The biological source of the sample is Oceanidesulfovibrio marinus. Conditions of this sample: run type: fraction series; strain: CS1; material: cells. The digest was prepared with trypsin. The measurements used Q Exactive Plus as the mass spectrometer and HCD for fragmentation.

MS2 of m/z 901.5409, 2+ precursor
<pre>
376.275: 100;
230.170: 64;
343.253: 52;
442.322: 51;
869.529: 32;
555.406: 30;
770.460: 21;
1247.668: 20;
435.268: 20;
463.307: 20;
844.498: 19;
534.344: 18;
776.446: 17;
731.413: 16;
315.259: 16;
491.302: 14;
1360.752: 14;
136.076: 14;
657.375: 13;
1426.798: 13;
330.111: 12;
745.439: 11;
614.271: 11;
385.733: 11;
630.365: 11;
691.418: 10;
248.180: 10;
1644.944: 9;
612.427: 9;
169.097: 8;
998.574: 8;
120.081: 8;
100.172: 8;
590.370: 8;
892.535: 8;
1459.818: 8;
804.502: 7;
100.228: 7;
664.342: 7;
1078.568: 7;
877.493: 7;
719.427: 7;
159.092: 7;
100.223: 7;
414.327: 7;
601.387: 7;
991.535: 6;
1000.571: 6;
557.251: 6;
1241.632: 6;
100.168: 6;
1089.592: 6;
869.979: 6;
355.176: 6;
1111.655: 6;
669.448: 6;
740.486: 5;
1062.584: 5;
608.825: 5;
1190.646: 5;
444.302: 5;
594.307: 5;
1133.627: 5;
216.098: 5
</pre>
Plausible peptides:
* [TMT6plex]-LVIGGAEELTVDK[TMT6plex] [0.99]
Modified residues: a TMT 6/10/11-plex tag on the N-terminus and a TMT 6/10/11-plex tag on K13
Monoisotopic mass: 1801.0603 Da
Mass error: +3.9 ppm
Bond coverage: 12 of 12
Measured neutral mass: 1801.067 Da
Residues the ladder does not order: none
Annotated peaks:
376.275,y1
491.302,y2
590.370,y3
691.418,y4
804.502,y5
1062.584,y7
1133.627,y8
1190.646,y9
1247.668,y10
1360.752,y11
1459.818,y12
343.253,b1
442.322,b2
555.406,b3
612.427,b4
669.448,b5
740.486,b6
869.529,b7
998.574,b8
1111.655,b9
1426.798,b12
315.259,a1
414.327,a2
892.535,precursor-H2O 2+
230.170,cleaved tag